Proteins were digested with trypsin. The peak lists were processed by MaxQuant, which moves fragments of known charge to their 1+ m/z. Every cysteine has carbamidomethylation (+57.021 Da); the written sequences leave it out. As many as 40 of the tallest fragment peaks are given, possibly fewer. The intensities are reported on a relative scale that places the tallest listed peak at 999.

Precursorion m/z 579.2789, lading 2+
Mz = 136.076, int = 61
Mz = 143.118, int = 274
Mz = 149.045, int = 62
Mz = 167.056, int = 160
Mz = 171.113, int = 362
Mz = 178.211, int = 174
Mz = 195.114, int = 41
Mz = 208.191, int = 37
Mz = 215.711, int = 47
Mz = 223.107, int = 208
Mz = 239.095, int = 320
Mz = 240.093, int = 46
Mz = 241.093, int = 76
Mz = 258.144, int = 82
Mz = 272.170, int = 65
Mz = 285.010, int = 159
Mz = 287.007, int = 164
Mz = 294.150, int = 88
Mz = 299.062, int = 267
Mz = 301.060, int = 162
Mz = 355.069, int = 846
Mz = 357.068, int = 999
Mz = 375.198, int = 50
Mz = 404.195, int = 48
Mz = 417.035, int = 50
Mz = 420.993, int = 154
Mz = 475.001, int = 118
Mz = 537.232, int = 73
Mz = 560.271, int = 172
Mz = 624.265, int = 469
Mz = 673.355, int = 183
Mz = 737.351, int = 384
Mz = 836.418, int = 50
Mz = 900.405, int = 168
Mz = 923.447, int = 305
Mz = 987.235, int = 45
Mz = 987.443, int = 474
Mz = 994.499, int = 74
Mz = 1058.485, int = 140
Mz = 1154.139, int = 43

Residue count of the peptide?
A total of 10 residues.

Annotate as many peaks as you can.
136.08 (Y immonium), 143.12 (a2), 171.11 (b2), 258.14 (b3), 294.15 (y2), 404.20 (y3-18), 537.23 (y4), 624.27 (y5), 673.36 (y6-64), 737.35 (y6), 836.42 (y7-64), 900.41 (y7), 923.45 (y8-64), 987.44 (y8), 1058.49 (y9)

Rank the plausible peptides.
VASYISDQM(ox)K
ID confidence: confident

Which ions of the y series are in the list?
y2, y4, y5, y6, y7, y8 and y9.

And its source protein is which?
Glutaminyl-peptide cyclotransferase (LOC113492186, A0A7E5VAM5, Trichoplusia ni), residues 76 to 85.